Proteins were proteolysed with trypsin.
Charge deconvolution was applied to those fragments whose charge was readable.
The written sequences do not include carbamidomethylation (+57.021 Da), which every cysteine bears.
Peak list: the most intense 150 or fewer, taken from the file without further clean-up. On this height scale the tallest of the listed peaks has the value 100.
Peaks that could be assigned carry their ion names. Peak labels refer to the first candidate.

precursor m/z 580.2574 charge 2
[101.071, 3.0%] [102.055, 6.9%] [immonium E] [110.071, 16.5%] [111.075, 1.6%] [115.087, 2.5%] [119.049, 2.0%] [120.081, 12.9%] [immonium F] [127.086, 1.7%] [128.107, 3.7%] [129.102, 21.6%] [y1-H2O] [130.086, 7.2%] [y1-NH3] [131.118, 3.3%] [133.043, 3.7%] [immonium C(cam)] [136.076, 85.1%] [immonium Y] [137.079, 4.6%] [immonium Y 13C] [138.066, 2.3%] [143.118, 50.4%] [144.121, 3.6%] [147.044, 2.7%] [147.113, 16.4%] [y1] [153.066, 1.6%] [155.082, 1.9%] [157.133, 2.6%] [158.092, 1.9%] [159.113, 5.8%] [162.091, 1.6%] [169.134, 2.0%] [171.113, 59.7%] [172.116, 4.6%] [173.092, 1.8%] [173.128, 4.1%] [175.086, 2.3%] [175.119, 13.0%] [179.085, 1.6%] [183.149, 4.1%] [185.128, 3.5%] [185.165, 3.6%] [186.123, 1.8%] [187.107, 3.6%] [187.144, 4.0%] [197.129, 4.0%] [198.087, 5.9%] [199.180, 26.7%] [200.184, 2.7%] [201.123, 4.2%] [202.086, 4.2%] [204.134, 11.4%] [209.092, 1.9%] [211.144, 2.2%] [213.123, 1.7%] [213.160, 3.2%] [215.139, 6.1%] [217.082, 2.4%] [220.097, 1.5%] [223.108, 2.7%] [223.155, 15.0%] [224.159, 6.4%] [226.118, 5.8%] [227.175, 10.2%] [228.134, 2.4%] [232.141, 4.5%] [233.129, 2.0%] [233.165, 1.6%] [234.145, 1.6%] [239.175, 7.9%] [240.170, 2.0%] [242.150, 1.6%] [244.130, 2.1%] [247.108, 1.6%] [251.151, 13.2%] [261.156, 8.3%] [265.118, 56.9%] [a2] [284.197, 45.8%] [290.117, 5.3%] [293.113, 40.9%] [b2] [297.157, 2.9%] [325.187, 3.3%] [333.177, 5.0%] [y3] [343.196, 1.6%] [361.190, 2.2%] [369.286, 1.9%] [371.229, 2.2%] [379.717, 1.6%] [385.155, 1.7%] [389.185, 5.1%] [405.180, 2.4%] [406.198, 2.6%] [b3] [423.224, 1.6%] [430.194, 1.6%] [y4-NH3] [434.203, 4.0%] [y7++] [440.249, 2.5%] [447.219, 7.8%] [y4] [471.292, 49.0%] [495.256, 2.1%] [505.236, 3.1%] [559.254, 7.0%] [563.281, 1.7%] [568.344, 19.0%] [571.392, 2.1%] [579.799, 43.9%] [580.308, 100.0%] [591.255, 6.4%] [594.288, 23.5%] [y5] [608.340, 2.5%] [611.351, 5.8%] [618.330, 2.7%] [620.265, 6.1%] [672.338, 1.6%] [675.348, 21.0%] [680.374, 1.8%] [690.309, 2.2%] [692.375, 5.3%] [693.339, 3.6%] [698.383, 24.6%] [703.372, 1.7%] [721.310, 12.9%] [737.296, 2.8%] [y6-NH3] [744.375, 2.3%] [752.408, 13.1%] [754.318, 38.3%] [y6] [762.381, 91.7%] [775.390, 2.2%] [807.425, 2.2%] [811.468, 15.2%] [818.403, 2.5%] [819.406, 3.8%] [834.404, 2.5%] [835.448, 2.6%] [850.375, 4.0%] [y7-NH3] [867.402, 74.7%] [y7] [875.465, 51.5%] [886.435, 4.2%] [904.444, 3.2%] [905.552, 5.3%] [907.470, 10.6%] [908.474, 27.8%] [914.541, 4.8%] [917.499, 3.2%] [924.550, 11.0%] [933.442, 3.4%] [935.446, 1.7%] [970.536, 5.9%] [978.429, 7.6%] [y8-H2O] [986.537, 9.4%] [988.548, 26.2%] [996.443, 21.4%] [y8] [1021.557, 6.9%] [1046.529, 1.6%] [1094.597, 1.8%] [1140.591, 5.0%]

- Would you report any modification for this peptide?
  No, none to report.

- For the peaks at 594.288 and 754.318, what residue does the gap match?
  The gap is 160.030, which matches cysteine (C) with carbamidomethylation, residue mass 160.031.

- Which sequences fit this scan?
    YELCFNGEK: very likely, 95%

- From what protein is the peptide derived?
  Uncharacterized protein LOC104213263 (LOC104213263, A0A1U7VFD4, Nicotiana sylvestris), residues 674 to 682 (not unique: other genes encoding it, 2).

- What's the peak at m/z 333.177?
  The peak at m/z 333.177 comes from y3, that is, the last 3 residues (GEK), charge 1+.

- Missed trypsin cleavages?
  Zero.